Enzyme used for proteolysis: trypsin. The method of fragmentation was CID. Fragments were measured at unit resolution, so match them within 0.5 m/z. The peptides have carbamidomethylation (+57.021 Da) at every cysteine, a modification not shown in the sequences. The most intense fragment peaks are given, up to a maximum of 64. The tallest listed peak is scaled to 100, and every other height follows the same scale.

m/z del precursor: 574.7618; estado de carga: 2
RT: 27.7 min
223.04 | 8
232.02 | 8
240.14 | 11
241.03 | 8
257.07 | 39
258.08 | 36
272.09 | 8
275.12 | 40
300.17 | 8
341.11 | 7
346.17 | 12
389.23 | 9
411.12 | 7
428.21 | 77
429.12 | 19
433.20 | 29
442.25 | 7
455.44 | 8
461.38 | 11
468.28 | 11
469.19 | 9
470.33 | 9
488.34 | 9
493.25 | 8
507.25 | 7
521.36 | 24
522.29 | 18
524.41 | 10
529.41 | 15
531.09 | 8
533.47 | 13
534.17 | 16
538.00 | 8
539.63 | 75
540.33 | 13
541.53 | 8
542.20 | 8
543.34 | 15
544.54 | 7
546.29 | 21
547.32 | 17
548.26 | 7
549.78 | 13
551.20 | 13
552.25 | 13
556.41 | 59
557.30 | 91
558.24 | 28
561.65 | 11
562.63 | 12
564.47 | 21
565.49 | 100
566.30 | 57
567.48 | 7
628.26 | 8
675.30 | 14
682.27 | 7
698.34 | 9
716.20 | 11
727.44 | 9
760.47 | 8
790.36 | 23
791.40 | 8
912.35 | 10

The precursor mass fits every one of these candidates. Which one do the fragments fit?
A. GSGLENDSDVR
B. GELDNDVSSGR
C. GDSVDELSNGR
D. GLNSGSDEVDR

C: GDSVDELSNGR. Count the b and y ions that match: 4 for A, 4 for B, 8 for C and 4 for D.

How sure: secure
Annotation:
232.02 → y(2) or a(3)
341.11 → b(4)-H2O
346.17 → y(3)
433.20 → y(4)
546.29 → y(5)
565.49 → parent-H2O++
675.30 → y(6)
698.34 → b(7)-H2O
716.20 → b(7)
790.36 → y(7)
791.40 → y(7) isotope